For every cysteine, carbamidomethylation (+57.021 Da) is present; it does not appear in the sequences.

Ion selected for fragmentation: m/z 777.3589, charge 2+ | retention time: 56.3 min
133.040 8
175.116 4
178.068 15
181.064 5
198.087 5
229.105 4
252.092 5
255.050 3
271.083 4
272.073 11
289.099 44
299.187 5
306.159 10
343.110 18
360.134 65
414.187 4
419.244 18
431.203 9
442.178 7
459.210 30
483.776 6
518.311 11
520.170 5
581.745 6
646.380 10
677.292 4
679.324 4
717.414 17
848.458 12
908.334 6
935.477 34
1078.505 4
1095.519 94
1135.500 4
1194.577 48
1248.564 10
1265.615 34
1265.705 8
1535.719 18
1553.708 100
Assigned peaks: y1 (175.116); y2 (306.159); y3 (419.244); y4 (518.311); y5 (646.380); y6 (717.414); y7 (848.458); y8 (935.477); y9 (1095.519); y10 (1194.577); y11 (1265.615); b2 (289.099); b3 (360.134); b4 (459.210); b8 (908.334); b11 (1248.564); y9-NH3 (1078.505); b2-H2O (271.083); b2-NH3 (272.073); b3-NH3 (343.110); b4-NH3 (442.178); prec (1553.708)
Proposed peptides:
* CQAVCSMAQVIMR (almost certain, 99%)
Modified residues: only the fixed ones; Chemical formula: C61H108N20O19S4; Error: +3.2 ppm; Explained intensity: 83%; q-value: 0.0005; Precursor neutral mass: 1552.703 Da

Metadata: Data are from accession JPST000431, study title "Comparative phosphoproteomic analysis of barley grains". Experimental condition: organism: Hordeum vulgare; material: seed embryo; extract: phosphopeptide enrichment (HAMMOC). Enzyme: trypsin. MS instrument: TripleTOF 5600.